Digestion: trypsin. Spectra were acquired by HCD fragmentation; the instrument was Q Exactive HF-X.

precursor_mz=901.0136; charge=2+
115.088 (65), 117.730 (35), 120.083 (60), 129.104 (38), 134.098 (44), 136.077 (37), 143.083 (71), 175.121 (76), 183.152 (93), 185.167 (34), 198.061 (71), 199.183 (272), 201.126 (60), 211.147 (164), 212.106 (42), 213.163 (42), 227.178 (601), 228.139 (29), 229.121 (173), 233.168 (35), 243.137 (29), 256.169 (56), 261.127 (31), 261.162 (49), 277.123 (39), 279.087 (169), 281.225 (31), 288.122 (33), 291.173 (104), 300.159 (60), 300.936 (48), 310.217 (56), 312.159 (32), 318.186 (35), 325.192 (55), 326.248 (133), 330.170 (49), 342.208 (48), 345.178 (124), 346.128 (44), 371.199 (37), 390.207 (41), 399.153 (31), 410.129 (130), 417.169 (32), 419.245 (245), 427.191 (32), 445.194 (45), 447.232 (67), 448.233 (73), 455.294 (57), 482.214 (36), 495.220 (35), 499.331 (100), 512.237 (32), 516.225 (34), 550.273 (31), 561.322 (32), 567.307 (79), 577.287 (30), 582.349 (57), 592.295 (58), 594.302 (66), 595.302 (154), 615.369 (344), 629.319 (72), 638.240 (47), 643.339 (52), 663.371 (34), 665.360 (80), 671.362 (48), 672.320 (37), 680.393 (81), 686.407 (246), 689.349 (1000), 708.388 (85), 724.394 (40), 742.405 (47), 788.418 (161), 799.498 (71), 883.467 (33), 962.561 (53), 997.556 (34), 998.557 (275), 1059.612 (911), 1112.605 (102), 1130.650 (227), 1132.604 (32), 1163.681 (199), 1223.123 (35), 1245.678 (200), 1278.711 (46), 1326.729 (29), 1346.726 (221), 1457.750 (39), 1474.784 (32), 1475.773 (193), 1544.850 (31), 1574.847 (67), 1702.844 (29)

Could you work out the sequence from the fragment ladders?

Precursor m/z 901.0136, charge 2+, neutral mass 1800.013 Da.

y series | from C-terminus | start H2O + H+ (19.018):
y1 175.121: +156.103 = R
y3 419.245: +244.124 = tentatively F + P, or L/I + M, order unknown
y5 615.369: +196.124 = tentatively P + V, order unknown
y6 686.407: +71.038 = A
y7 799.498: +113.091 = L/I
y8 962.561: +163.063 = Y
y9 1059.612: +97.051 = P
y10 1130.650: +71.038 = A
y11 1245.678: +115.028 = D
y12 1346.726: +101.048 = T
y13 1475.773: +129.047 = E
y14 1574.847: +99.074 = V
Last y ion to whole peptide (MH+): 226.17 = perhaps L/I + L/I

b-ion ladder, read starting at the N-terminus, from a single proton (1.007):
b2 227.178: +226.171 = perhaps L/I + L/I
b3 326.248: +99.070 = V
b4 455.294: +129.046 = E
b? 742.405: +287.111 = tentatively T + W, order unknown

Sequence with mass gaps: <226.171>VETDAPYLA<196.124><244.124>R. L = Leu or Ile.

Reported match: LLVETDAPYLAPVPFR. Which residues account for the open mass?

226.171 Da is LL, whose residues add up to 226.168.
196.124 Da is PV, whose residues add up to 196.121.
244.124 Da is PF, whose residues add up to 244.121.
The peptide's calculated mass is 1799.982 Da.

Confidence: 0.99
Annotated peaks:
m/z 175.121: y1
m/z 419.245: y3
m/z 615.369: y5
m/z 686.407: y6
m/z 799.498: y7
m/z 962.561: y8
m/z 1059.612: y9
m/z 1130.650: y10
m/z 1245.678: y11
m/z 1346.726: y12
m/z 1475.773: y13
m/z 1574.847: y14
m/z 227.178: b2
m/z 326.248: b3
m/z 455.294: b4
m/z 742.405: b7
m/z 665.360: y12-NH3++
m/z 1457.750: y13-H2O
m/z 724.394: b7-H2O
m/z 199.183: a2
m/z 185.167: int(LV-CO)
m/z 201.126: int(VE-CO)
m/z 213.163: int(LV)
m/z 229.121: int(VE)
m/z 261.127: int(PY)
m/z 288.122: int(TDA)
m/z 312.159: int(VET-H2O)
m/z 330.170: int(VET)
m/z 342.208: int(LVE)
m/z 346.128: int(ETD)
m/z 417.169: int(ETDA)
m/z 120.083: imm F
m/z 136.077: imm Y